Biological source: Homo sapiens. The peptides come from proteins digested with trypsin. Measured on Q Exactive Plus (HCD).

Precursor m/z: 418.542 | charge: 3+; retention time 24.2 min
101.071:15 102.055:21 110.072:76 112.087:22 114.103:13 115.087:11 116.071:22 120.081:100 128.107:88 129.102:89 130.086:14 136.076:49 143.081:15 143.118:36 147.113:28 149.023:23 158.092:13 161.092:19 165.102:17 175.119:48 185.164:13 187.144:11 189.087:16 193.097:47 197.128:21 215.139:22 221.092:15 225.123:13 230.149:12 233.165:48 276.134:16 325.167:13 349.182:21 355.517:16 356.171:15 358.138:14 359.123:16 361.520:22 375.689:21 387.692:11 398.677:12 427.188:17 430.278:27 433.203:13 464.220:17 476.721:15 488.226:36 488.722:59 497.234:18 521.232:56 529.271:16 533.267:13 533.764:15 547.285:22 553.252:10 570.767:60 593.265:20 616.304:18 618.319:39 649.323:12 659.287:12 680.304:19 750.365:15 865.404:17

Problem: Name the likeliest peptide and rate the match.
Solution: LFQDTKGDSSR
Probability: 0.99

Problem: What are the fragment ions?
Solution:
175.119	y1
349.182	y3
521.232	y5
649.323	y6
325.167	y6++
750.365	y7
375.689	y7++
865.404	y8
433.203	y8++
497.234	y9++
570.767	y10++
158.092	y1-NH3
488.722	y9-NH3++
488.226	b9-NH3++
233.165	a2
101.071	immonium Q
112.087	immonium R-NH3
120.081	immonium F

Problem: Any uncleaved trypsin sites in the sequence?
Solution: Total missed: 1 (after K6).

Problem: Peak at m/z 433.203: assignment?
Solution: You are looking at y8++ at m/z 433.203, which corresponds to the last 8 residues (DTKGDSSR), charge 2+.

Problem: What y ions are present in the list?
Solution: y1, y3, y5, y6, y7, y8, y9 and y10.

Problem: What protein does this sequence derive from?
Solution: Serine-protein kinase ATM (ATM, Q13315), residues 1096 to 1106.